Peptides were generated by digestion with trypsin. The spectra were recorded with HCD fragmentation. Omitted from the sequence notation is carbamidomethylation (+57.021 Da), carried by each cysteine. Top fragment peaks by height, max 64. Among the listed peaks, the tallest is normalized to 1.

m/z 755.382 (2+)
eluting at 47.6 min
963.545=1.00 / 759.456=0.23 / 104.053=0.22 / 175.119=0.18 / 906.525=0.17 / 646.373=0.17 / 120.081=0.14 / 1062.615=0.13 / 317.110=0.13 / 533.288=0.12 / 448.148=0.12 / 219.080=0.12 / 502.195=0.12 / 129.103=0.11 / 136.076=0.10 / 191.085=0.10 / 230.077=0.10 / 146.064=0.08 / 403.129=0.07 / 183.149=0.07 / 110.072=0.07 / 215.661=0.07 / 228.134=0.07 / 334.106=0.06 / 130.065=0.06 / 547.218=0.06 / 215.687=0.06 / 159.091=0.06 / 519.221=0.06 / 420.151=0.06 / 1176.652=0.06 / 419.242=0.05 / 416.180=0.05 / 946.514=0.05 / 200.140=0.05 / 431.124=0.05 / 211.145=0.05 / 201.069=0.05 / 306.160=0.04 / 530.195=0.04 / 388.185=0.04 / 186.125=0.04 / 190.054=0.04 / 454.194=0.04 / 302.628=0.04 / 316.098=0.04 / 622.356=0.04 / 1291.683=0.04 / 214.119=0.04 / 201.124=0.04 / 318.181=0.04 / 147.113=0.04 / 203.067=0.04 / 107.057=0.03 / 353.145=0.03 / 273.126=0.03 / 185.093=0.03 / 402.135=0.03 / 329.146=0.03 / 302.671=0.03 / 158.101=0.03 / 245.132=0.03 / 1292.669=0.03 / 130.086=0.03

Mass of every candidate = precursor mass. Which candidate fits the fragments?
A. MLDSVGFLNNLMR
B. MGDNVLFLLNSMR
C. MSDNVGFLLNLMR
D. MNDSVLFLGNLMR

The answer is C. Series b and y, matched ions: 5 for A, 2 for B, 15 for C and 8 for D.

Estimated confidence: 99%
Matched peaks:
  104.053 Imm-M
  120.081 Imm-F
  175.119 y1
  186.125 internal NV-CO
  191.085 a2
  200.140 internal LN-CO
  201.069 b2-H2O
  203.067 internal SD
  214.119 internal NV
  219.080 b2
  228.134 internal LN
  230.077 internal DN
  245.132 internal LM
  306.160 y2
  316.098 b3-H2O
  317.110 internal SDN
  318.181 internal GFL
  329.146 internal DNV
  334.106 b3
  416.180 internal SDNV
  419.242 y3
  431.124 b4-NH3
  448.148 b4
  519.221 a5
  530.195 b5-NH3
  533.288 y4
  547.218 b5
  646.373 y5
  759.456 y6
  906.525 y7
  946.514 y8-NH3
  963.545 y8
  1062.615 y9
  1176.652 y10
  1291.683 y11